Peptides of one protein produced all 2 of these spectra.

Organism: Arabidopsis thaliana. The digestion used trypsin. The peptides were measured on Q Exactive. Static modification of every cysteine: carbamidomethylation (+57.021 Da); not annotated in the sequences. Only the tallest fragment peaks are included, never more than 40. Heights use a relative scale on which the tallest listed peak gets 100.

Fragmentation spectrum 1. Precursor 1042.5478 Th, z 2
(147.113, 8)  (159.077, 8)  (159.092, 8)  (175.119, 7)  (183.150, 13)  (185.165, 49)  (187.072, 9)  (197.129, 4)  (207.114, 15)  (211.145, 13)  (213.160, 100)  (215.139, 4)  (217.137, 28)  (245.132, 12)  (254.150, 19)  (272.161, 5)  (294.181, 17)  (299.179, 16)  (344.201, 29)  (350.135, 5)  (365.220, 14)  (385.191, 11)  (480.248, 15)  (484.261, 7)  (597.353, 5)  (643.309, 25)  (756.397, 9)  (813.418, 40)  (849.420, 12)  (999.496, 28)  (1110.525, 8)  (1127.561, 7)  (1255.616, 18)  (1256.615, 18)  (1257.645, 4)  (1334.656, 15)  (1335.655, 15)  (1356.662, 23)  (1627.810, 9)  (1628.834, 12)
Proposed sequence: IVMIGTLTGAQWGLYDAFK
Estimated probability: 99%
Peak labels: 147.11 y1, 294.18 y2, 365.22 y3, 480.25 y4, 643.31 y5, 756.40 y6, 813.42 y7, 999.50 y8, 1127.56 y9, 1255.62 y11, 1356.66 y12, 1627.81 y15, 213.16 b2, 344.20 b3, 1110.53 y9-NH3, 597.35 b6-H2O, 185.17 a2, 159.08 int. GT, 187.07 int. DA, 197.13 int. TL-H2O, 215.14 int. TL, 217.14 int. MI-CO, 245.13 int. MI, 254.15 int. IGT-H2O, 272.16 int. IGT, 350.14 int. YDA, 159.09 W immonium, 1256.62 y11 iso1

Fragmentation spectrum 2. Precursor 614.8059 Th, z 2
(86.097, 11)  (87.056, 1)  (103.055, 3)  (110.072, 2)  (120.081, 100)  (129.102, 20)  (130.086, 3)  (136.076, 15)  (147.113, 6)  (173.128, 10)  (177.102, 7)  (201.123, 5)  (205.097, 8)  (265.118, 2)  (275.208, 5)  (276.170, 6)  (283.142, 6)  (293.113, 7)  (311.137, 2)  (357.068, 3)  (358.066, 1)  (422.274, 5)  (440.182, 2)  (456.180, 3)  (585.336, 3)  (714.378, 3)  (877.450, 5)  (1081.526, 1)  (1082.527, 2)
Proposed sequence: FGFYEYFKK
Estimated probability: 99%
Peak labels: 147.11 y1, 275.21 y2, 422.27 y3, 585.34 y4, 714.38 y5, 877.45 y6, 1081.53 y8, 205.10 b2, 129.10 y1-H2O, 130.09 y1-NH3, 177.10 a2, 265.12 int. YE-CO, 276.17 int. FK, 283.14 int. FY-CO, 293.11 int. YE, 311.14 int. FY, 440.18 int. FYE, 120.08 F immonium, 136.08 Y immonium

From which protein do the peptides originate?
Mitochondrial phosphate carrier protein 3, mitochondrial (MPT3, Q9FMU6).

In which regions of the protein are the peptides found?
FGFYEYFKK (151-159), IVMIGTLTGAQWGLYDAFK (333-351).

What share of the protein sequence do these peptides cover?
Covered: 28 of 375 residues = 7%.